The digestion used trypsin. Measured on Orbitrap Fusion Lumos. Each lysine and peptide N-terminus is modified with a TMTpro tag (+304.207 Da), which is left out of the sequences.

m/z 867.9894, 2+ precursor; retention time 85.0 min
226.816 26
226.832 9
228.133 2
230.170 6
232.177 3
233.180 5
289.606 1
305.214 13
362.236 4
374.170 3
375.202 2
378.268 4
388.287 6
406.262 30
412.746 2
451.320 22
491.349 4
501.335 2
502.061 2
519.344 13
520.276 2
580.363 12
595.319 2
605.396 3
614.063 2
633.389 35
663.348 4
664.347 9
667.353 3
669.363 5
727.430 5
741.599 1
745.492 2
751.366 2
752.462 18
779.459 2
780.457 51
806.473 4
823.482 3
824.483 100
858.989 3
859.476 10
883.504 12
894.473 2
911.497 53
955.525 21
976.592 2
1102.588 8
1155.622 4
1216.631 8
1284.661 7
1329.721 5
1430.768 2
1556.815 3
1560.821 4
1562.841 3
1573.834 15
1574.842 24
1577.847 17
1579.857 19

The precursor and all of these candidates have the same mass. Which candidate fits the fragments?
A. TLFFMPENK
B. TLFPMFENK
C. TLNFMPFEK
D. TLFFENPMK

Chosen: C (TLNFMPFEK). Count of matched b and y ions: 6 for A, 6 for B, 16 for C and 6 for D.

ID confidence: high, 99%
Peak assignments:
* 451.320 = y1+
* 580.363 = y2+
* 727.430 = y3+
* 824.483 = y4+
* 412.746 = y4++
* 955.525 = y5+
* 1102.588 = y6+
* 1216.631 = y7+
* 1329.721 = y8+
* 406.262 = b1+
* 519.344 = b2+
* 633.389 = b3+
* 780.457 = b4+
* 911.497 = b5+
* 1155.622 = b7+
* 1284.661 = b8+
* 806.473 = y4-H2O+
* 501.335 = b2-H2O+
* 894.473 = b5-NH3+
* 378.268 = a1+
* 491.349 = a2+
* 605.396 = a3+
* 752.462 = a4+
* 883.504 = a5+
* 858.989 = p-H2O++
* 859.476 = p-NH3++
* 228.133 = LN internal
* 374.170 = PFE internal
* 375.202 = LNF internal
* 305.214 = intact tag